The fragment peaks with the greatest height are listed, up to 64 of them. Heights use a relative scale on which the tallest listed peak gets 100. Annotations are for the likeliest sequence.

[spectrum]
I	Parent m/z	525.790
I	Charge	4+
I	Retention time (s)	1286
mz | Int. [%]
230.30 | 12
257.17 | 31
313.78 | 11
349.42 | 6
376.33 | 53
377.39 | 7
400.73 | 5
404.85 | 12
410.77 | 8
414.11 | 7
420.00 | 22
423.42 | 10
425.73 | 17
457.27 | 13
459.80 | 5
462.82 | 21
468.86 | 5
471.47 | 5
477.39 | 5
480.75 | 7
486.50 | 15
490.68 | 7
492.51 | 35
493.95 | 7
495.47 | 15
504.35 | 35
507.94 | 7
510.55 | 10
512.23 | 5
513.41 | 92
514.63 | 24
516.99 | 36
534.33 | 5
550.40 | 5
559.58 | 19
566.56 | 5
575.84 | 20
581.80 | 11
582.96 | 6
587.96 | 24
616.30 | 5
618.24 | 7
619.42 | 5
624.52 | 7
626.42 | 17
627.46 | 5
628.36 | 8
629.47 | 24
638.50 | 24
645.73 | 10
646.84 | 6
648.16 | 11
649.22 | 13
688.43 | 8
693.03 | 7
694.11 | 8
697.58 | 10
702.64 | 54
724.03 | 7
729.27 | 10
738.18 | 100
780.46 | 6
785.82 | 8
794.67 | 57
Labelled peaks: 257.17 is y2^2 | 313.78 is y3^2 | 376.33 is y1 | 377.39 is y1+i | 423.42 is b5^2 | 486.50 is b7-18^2 | 492.51 is y7^2 | 495.47 is b7^2 | 513.41 is y2 | 559.58 is b8^2 | 575.84 is b14^3 | 587.96 is b9^2 | 626.42 is y3 | 627.46 is y3+i | 628.36 is y10^2 | 629.47 is b10-18^2 | 638.50 is b10^2 | 693.03 is y11^2 | 697.58 is y4 | 702.64 is b11^2 | 738.18 is b12^2 | 794.67 is b13^2
Suggested sequence: [TMT6plex]-RGC[Carbamidomethyl]LEGSQGTQALHK[TMT6plex]
Chance of being right: 0.99
PTMs: a TMT 6/10/11-plex tag on the N-terminus, carbamidomethylation on C3 and a TMT 6/10/11-plex tag on K15
Chemical formula: C82[13C]8H152N26[15N]2O27S
Share of listed intensity explained: 60%
Cleavages seen: 10 of 14
Protein's organism: Homo sapiens
Observed mass: 2099.131 Da
Order not shown by the fragments: R1-L4, G6-S7

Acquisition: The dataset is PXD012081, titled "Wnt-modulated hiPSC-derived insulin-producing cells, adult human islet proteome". In terms of species, the sample is from Homo sapiens. Peptides were generated by digestion with trypsin. Peptides were fragmented with CID and the spectra were recorded on Orbitrap Fusion. Fragments were measured at unit resolution, so match them within 0.5 m/z.